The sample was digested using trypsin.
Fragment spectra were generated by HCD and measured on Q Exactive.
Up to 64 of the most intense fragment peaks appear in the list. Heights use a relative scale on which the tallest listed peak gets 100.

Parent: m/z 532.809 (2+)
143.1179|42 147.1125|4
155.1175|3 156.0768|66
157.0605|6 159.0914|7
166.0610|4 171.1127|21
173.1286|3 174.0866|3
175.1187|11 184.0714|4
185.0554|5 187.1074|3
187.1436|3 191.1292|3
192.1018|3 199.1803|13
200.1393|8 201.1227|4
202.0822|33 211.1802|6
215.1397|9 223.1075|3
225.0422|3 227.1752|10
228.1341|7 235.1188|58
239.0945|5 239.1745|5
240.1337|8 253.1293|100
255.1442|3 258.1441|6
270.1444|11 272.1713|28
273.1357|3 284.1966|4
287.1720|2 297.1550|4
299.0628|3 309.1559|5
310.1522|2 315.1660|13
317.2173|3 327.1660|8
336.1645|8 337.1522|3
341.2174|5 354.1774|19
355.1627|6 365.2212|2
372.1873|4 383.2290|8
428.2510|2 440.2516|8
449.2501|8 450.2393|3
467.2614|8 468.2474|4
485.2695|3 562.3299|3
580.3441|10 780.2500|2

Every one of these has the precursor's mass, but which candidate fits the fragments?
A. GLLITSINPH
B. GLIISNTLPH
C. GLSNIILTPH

GLSNIILTPH, choice C. In terms of matched b and y ions, the counts are 4 for A, 5 for B and 9 for C.

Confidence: 99%
Fragment assignments: {"253.1293": "y2+", "156.0768": "y1+", "235.1188": "y2-H2O+", "143.1179": "a2+", "202.0822": "internal SN", "171.1127": "b2+", "354.1774": "y3+", "315.1660": "internal LSN", "199.1803": "internal II-CO", "580.3441": "y5+", "227.1752": "internal II", "215.1397": "internal LT", "240.1337": "b3-H2O+", "336.1645": "y3-H2O+", "449.2501": "y4-H2O+", "467.2614": "y4+", "200.1393": "internal NI-CO", "228.1341": "internal NI", "355.1627": "b4-NH3+", "258.1441": "b3+", "341.2174": "internal NII", "297.1550": "internal LSN-H2O", "201.1227": "internal LS", "372.1873": "b4+", "184.0714": "internal SN-H2O", "468.2474": "b5-NH3+", "174.0866": "internal SN-CO", "173.1286": "internal LS-CO", "187.1436": "internal LT-CO", "562.3299": "y5-H2O+", "485.2695": "b5+", "428.2510": "internal LSNI"}